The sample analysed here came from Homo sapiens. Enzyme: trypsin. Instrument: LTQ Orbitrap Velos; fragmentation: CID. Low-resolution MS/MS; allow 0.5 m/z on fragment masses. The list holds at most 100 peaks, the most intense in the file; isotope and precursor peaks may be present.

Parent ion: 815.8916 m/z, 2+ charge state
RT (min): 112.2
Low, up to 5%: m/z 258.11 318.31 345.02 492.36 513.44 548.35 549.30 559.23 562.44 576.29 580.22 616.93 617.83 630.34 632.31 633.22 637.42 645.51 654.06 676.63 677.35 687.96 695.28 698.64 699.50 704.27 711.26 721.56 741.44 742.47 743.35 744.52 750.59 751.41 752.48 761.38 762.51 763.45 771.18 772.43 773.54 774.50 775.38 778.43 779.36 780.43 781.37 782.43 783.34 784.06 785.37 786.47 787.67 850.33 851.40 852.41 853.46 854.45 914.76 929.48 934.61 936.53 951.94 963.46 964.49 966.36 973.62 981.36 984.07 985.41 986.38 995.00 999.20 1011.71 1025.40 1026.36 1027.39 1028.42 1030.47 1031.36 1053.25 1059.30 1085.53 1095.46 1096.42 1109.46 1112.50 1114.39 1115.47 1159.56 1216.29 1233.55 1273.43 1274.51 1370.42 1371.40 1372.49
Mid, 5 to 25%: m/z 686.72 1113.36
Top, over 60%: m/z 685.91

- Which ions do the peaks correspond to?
  1026.36 (y8), 1113.36 (y9 +S), 1370.42 (y11 +PC[Carbamidomethyl]), 685.91 (y11^2), 548.35 (y9-H2O^2), 1027.39 (y8 iso1), 1114.39 (y9 iso1), 1371.40 (y11 iso1)

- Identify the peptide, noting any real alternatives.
  FIPC[Carbamidomethyl]SPFSDYVYK[Label:13C(6)15N(2)] [very strong]

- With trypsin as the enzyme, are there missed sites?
  It has none.

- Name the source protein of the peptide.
  Dihydropyrimidinase-related protein 3 (DPYSL3, Q14195), residues 468 to 480.